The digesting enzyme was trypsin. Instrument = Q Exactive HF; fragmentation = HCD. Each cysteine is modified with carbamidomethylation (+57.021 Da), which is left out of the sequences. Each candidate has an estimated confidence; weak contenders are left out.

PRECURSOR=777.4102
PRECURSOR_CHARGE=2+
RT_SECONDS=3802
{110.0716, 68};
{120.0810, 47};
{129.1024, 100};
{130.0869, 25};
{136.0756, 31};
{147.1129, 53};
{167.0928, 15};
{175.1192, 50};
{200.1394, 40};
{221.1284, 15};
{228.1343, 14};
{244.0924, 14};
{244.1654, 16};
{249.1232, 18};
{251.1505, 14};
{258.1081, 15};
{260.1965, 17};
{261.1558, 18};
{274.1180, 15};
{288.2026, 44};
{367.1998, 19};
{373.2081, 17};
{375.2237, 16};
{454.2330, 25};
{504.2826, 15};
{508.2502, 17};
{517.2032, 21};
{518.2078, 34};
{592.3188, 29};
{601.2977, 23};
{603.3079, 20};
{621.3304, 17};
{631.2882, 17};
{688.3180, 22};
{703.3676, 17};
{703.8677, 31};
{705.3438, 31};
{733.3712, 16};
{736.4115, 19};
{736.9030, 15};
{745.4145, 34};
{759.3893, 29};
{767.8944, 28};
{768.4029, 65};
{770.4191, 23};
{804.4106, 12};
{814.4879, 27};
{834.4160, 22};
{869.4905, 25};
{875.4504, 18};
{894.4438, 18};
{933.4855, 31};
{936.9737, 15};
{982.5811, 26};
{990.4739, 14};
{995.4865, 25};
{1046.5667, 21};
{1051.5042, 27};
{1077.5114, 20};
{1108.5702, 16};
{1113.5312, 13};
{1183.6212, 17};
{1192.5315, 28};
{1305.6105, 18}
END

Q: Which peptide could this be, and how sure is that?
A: EQLHLVM[Oxidation]QGDVIR
Probability: 0.99
Lower-ranked matches: none close

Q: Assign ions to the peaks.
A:
y1 175.12
y2 288.20
y7 834.42
y8 933.49
y9 1046.57
y10 1183.62
y10²⁺ 592.32
b2 258.11
b4 508.25
b5 621.33
b8 995.49
y7-CH4SO 770.42
b6-NH3 703.37
parent-H2O²⁺ 768.40
imm. H 110.07

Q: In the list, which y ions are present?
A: y1, y2, y7, y8, y9 and y10.